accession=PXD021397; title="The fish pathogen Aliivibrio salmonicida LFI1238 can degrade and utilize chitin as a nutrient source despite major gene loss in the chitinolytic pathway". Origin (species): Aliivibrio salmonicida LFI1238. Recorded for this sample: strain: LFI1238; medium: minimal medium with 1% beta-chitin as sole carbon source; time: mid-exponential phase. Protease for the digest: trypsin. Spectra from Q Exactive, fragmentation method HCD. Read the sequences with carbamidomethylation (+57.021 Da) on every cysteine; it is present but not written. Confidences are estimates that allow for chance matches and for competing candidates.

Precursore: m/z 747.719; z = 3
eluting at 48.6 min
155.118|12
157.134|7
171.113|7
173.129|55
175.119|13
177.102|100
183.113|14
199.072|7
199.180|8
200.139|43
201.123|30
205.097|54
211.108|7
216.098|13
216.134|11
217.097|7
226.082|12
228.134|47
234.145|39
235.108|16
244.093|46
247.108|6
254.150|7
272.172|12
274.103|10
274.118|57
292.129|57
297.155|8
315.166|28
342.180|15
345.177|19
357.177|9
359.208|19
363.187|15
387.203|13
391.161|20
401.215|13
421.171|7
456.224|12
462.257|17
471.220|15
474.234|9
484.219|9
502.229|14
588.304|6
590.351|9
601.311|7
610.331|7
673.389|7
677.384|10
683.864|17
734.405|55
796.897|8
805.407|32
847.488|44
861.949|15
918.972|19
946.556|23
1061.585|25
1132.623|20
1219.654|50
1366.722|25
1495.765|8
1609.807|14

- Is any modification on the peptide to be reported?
  No, none to report.

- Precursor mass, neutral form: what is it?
  It comes to 2240.135 Da, via (m/z − 1.00728) × 3.

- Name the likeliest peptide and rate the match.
  GFSININEFSADVLGSKVESK
Chance of being right: 99%

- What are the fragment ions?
  171.113 internal LG
173.129 internal SI-CO
177.102 a2
183.113 internal SI-H2O
200.139 internal IN-CO
201.123 internal SI
205.097 b2
216.098 internal NE-CO
216.134 y2-H2O
217.097 internal FS-H2O
226.082 internal NE-H2O
228.134 internal IN
234.145 y2
235.108 internal FS
244.093 internal NE
274.103 internal SAD
274.118 b3-H2O
292.129 b3
297.155 internal SIN-H2O
315.166 internal SIN
342.180 internal NIN
345.177 y3-H2O
357.177 internal INE
363.187 y3
387.203 b4-H2O
391.161 internal NEF
421.171 internal FSAD
462.257 y4
471.220 internal NINE
502.229 b5-NH3
590.351 y5
610.331 y12++
677.384 y6
683.864 y13++
734.405 y7
796.897 y15-NH3++
805.407 y15++
847.488 y8
861.949 y16++
918.972 y17++
946.556 y9
1061.585 y10
1132.623 y11
1219.654 y12
1366.722 y13
1495.765 y14
1609.807 y15

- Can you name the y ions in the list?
  y2, y3, y4, y5, y6, y7, y8, y9, y10, y11, y12, y13, y14, y15, y16 and y17.

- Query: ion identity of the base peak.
  Ion a2 is the peak at m/z 177.102: the first 2 residues (GF), charge 1+, minus CO.

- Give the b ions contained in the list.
  b2 and b3.